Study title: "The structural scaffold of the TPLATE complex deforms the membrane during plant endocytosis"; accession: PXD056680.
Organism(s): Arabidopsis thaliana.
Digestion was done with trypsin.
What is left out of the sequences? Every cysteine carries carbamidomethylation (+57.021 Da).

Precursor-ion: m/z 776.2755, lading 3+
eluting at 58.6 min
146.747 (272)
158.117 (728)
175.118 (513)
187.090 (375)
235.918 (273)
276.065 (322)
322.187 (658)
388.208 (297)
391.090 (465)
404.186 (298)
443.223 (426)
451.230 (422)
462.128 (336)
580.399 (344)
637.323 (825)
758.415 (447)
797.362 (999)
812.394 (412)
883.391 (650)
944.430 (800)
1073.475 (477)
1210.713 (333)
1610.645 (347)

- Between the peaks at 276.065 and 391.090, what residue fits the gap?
  The gap comes to 115.025. The residue that fits is aspartate (D), residue mass 115.027.

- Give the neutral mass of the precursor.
  The value is 2325.805 Da, the product of (m/z − 1.00728) and 3.

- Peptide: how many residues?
  19 residues in total.

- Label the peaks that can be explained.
  175.118: y1 +R
322.187: y2 +F
451.230: y3 +E
637.323: y5 +SV
797.362: y6 +C
944.430: y7 +F
1073.475: y8 +E
276.065: b2 +DC
391.090: b3 +D
462.128: b4 +A

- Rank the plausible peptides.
  DCDACDGDGQCEFCSVEFR
Estimated probability: 99%
Alternatives: -